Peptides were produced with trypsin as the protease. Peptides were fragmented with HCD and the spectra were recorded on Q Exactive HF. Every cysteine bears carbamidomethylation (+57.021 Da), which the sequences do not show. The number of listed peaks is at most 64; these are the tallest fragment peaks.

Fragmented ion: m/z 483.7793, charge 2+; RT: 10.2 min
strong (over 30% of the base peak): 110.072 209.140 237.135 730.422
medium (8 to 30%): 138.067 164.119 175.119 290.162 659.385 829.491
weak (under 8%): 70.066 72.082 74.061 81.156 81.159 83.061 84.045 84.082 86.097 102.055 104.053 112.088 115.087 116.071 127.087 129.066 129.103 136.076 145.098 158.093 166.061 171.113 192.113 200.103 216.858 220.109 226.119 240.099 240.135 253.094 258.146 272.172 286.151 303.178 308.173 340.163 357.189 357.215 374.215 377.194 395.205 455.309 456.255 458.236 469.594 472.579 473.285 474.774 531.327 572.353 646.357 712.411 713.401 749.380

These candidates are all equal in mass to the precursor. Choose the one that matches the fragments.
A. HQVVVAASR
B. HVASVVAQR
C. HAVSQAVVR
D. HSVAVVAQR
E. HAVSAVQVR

HVASVVAQR, listed as B.

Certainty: very strong
Fragment ions:
- immonium V, 72.082
- immonium Q-NH3, 84.045
- immonium H, 110.072
- immonium R-NH3, 112.088
- y1-NH3, 158.093
- internal-VA, 171.113
- y1, 175.119
- internal-AQ, 200.103
- a2, 209.140
- b2, 237.135
- internal-VAS-H2O, 240.135
- internal-VAS, 258.146
- y2-NH3, 286.151
- b3-H2O, 290.162
- y2, 303.178
- b3, 308.173
- y3-NH3, 357.189
- internal-VASV, 357.215
- y3, 374.215
- b4-H2O, 377.194
- b4, 395.205
- y4-NH3, 456.255
- y4, 473.285
- prec-H2O++, 474.774
- y5, 572.353
- y6, 659.385
- y7-H2O, 712.411
- y7-NH3, 713.401
- y7, 730.422
- y8, 829.491